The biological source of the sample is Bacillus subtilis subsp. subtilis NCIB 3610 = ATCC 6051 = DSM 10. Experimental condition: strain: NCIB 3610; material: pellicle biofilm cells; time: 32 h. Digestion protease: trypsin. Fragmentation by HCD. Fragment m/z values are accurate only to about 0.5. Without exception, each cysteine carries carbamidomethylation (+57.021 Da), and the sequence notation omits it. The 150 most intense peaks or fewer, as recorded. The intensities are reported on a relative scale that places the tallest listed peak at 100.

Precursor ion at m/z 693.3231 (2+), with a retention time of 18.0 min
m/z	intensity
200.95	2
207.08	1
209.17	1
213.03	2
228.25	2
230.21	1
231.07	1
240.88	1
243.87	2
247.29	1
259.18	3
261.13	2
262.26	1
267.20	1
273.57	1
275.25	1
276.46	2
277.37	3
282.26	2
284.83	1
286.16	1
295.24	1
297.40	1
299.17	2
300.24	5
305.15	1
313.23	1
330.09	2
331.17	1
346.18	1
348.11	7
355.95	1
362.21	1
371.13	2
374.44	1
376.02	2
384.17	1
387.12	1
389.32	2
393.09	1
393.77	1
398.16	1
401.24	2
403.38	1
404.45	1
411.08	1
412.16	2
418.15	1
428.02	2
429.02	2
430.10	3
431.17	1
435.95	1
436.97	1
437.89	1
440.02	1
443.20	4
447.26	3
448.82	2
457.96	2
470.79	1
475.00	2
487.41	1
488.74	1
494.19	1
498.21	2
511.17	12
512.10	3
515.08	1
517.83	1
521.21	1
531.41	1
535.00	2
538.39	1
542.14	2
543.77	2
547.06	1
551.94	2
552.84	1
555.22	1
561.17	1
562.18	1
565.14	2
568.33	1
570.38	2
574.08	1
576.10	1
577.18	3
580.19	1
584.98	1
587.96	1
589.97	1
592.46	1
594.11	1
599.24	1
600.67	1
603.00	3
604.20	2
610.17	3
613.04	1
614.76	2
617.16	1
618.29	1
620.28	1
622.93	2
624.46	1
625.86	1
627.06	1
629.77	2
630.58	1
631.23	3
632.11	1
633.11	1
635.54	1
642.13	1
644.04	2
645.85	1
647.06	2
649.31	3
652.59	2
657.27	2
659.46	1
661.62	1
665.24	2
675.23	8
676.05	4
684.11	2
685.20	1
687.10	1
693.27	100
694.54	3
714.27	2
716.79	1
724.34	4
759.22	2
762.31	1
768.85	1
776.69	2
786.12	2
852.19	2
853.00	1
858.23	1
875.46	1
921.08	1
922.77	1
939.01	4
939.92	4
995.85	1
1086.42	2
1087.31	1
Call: VAEM[Oxidation]SQNVYSNK
Estimated probability: 0.99
Other candidates: none close
Elemental formula: C57H92N16O22S | Monoisotopic mass: 1384.6293 Da | Mass error: +1.7 ppm | Explained intensity: 12% | Backbone bonds with an ion: 7 of 11 | Protein: SPbeta prophage-derived uncharacterized protein YopQ (yopQ, O34448) | Residues: 285-296 | Observed mass: 1384.632 Da
Peaks accounted for:
ion	m/z
y2	261.13
b3	300.24
y3	348.11
b4	447.26
y4	511.17
y4 isotope	512.10
y5	610.17
y6	724.34
b8	875.46
y9	1086.42
y9 isotope	1087.31